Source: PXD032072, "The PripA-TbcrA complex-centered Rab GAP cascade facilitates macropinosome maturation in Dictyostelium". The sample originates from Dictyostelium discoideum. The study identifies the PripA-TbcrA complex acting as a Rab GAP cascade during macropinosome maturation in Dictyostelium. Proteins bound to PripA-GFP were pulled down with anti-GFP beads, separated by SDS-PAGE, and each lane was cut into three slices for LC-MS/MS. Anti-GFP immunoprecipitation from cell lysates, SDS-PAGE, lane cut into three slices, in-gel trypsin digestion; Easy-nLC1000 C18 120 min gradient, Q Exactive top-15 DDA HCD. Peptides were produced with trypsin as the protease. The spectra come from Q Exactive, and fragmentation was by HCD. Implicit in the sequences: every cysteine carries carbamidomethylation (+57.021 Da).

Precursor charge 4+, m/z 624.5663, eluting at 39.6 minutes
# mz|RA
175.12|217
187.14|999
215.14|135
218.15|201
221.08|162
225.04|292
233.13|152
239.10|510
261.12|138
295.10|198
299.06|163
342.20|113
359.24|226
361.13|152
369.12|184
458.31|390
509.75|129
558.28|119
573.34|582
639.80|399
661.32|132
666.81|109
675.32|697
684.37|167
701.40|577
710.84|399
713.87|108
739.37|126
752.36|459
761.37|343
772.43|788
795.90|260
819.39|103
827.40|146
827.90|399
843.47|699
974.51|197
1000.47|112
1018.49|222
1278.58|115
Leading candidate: VKTDRDESSPYAATMAAQDVALR (very high)
PTMs: none | Molecular formula: C104H171N31O38S | Monoisotopic mass: 2494.2122 Da | Explained intensity: 65% | Bond coverage: 13 of 22 | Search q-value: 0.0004 | Source protein: Small ribosomal subunit protein uS11 (rps14, Q54EG3) | Residues: 63-85 | Species: Dictyostelium discoideum | Residues whose order the peaks leave open: V1-S9, A21-L22
Identified fragments:
175.12,y1
233.13,internal-PY-CO
261.12,internal-PY
342.20,y6-H2O^2+
359.24,y3
458.31,y4
509.75,b9^2+
558.28,b10^2+
573.34,y5
639.80,b11^2+
666.81,b12-NH3^2+
675.32,b12^2+
684.37,y6-NH3
701.40,y6
710.84,b13^2+
739.37,y14^2+
752.36,b14-H2O^2+
761.37,b14^2+
772.43,y7
827.40,b7-NH3
843.47,y8
974.51,y9
1000.47,b9-H2O
1018.49,b9